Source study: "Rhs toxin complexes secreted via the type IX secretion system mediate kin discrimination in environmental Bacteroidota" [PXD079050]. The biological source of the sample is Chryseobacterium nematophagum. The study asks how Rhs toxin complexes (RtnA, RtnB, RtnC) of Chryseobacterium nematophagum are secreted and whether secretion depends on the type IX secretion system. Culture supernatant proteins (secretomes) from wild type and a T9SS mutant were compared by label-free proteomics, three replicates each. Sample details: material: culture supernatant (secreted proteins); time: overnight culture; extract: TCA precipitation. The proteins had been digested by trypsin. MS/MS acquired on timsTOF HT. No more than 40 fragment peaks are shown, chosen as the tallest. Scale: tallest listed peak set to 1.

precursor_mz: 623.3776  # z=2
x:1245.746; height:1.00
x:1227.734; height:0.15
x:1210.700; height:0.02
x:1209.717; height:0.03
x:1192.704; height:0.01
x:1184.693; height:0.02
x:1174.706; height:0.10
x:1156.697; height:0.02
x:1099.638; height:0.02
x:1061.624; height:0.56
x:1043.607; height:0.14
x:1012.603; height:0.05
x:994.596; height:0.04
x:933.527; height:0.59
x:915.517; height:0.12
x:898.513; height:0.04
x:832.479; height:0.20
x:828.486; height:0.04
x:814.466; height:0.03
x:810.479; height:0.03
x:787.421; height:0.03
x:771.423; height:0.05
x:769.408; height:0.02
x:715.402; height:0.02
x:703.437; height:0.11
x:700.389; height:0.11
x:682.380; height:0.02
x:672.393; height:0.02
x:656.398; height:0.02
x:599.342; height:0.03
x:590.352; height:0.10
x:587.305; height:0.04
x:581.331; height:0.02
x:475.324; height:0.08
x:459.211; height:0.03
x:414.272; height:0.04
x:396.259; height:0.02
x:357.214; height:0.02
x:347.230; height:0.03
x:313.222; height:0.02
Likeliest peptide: ALKTEIDKLSK
How sure: 99%
Theoretical neutral mass: 1244.7340 Da; Precursor mass error: +5.3 ppm; Bonds covered: 10 of 10; Neutral mass: 1244.741 Da; Residues the ladder does not order: none
Peak assignments:
m/z 347.230: y3
m/z 475.324: y4
m/z 590.352: y5
m/z 703.437: y6
m/z 832.479: y7
m/z 933.527: y8
m/z 1061.624: y9
m/z 1174.706: y10
m/z 313.222: b3
m/z 414.272: b4
m/z 656.398: b6
m/z 771.423: b7
m/z 1012.603: b9
m/z 1099.638: b10
m/z 814.466: y7-18
m/z 915.517: y8-18
m/z 1043.607: y9-18
m/z 1156.697: y10-18
m/z 396.259: b4-18
m/z 994.596: b9-18
m/z 1245.746: parent
m/z 357.214: int IDK
m/z 459.211: int TEID